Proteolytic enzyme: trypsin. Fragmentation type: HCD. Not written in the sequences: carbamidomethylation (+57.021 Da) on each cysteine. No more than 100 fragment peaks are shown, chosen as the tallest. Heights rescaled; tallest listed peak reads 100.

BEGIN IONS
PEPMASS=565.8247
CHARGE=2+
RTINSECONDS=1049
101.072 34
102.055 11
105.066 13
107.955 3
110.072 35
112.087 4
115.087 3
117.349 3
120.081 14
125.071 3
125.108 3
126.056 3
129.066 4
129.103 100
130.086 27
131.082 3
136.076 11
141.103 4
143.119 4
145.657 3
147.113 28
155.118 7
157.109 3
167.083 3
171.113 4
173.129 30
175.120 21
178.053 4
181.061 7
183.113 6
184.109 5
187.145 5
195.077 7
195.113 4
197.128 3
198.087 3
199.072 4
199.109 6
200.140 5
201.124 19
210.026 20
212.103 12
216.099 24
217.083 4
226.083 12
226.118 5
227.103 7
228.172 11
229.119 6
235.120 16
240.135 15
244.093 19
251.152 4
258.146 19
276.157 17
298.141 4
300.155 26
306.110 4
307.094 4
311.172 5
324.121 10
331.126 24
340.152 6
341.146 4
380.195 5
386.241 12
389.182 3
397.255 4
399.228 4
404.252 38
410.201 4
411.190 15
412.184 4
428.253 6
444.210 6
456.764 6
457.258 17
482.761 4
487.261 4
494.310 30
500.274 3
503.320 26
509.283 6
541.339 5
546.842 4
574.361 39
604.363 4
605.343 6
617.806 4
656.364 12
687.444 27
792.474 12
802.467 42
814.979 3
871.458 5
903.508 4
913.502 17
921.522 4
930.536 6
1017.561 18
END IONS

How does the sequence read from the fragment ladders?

Given a precursor m/z of 565.8247 and a charge of 2+, the neutral mass equals 1129.635 Da.

y ladder, read from the C-terminal end, beginning with water plus a proton (19.018):
y1 147.113: +128.095 = K
y2 276.157: +129.044 = E
y3 404.252: +128.095 = K
y4 503.320: +99.068 = V
y5 574.361: +71.041 = A
y6 687.444: +113.083 = L/I
y7 802.467: +115.023 = D
y8 930.536: +128.069 = Q
y9 1017.561: +87.025 = S
Spacing between the final y ion and MH+: 113.08 = L/I

For the b series, read from the N-terminus and start from a proton (1.007):
b2 201.124: +200.117 = tentatively L/I + S, or T + V, order unknown
b4 444.210: +243.086 = tentatively D + Q, or E + N, or G + W, order unknown

The matched peptide is LSQDLAVKEK, calculated mass 1129.634 Da. The masses do not tell L from I, so that choice is not read from the ladders.

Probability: 99%
Matched peaks: {"147.113": "y1", "276.157": "y2", "404.252": "y3", "503.320": "y4", "574.361": "y5", "687.444": "y6", "802.467": "y7", "930.536": "y8", "1017.561": "y9", "509.283": "y9++", "201.124": "b2", "444.210": "b4", "428.253": "b8++", "129.103": "y1-H2O", "130.086": "y1-NH3", "258.146": "y2-H2O", "386.241": "y3-H2O", "913.502": "y8-NH3", "456.764": "y8-H2O++", "457.258": "y8-NH3++", "500.274": "y9-H2O++", "183.113": "b2-H2O", "311.172": "b3-H2O", "173.129": "a2", "300.155": "internal-DLA", "331.126": "internal-SQD", "399.228": "internal-DLAV", "101.072": "Imm-Q", "102.055": "Imm-E"}